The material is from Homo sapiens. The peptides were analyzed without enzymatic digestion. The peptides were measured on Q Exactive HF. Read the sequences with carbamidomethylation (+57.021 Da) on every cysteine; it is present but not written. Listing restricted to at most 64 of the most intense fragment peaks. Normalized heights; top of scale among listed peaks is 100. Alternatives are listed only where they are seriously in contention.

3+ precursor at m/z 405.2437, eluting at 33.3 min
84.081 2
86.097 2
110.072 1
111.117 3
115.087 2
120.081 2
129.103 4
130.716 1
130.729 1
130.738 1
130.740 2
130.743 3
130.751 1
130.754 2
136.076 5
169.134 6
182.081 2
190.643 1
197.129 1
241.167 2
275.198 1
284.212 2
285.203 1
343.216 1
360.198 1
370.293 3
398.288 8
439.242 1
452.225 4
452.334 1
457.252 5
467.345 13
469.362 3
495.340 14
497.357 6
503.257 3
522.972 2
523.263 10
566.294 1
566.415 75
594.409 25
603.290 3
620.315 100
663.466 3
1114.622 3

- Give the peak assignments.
  84.081	K-NH3 immonium
86.097	L/I immonium
136.076	Y immonium
169.134	internal-PV-CO
182.081	y1
190.643	b3-H2O²⁺
197.129	internal-PV
285.203	b2
360.198	y6²⁺
370.293	a3
398.288	b3
439.242	internal-PANR
452.225	y3
467.345	a4
495.340	b4
523.263	y4
566.415	a5
594.409	b5
603.290	y5-NH3
620.315	y5

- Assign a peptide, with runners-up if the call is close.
  RKIPVPANRY
Confidence: firm

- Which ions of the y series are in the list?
  y1, y3, y4, y5 and y6.

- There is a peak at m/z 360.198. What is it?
  The signal at m/z 360.198 is annotated y6²⁺: the last 6 residues (VPANRY), charge 2+.

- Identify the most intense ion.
  m/z 620.315 is y5: the last 5 residues (PANRY), charge 1+.